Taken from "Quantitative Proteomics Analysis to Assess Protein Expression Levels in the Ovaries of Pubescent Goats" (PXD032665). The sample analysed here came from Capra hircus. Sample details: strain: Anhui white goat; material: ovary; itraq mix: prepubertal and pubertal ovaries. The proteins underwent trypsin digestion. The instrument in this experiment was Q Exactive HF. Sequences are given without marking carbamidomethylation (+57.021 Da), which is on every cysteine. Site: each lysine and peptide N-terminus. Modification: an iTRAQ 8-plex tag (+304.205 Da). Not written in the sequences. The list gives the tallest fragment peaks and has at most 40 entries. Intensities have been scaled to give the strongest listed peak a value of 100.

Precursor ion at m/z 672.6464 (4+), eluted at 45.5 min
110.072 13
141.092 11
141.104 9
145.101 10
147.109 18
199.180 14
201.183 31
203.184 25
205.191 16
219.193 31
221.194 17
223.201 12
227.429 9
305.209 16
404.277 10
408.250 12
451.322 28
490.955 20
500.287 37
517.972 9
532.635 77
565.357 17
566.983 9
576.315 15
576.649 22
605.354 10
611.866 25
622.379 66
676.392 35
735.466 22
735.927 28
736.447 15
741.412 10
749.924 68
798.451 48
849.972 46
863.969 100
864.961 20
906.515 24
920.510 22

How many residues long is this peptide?
It has 15 residues.

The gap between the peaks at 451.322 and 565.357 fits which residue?
Between the peaks lies a gap of 114.035, matching asparagine (N), for which the residue mass is 114.043.

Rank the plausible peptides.
* VKDRDEFPMILIGNK [99%]

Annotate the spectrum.
305.209: cleaved tag; 404.277: b1; 408.250: b5 3+; 451.322: y1; 500.287: b7 3+; 532.635: b8 3+; 565.357: y2; 576.315: b9 3+; 576.649: b9 3+ iso1; 605.354: y3-NH3; 611.866: b5 2+; 622.379: y3; 676.392: b6 2+; 735.466: y4; 741.412: b7-NH3 2+; 749.924: b7 2+; 798.451: b8 2+; 863.969: b9 2+; 920.510: b10 2+

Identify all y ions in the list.
y1, y2, y3 and y4.

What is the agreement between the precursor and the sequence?
The calculated value is m/z 672.6475, and the resulting error is -1.6 ppm.

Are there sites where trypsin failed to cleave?
It contains 2, located after K2 and R4.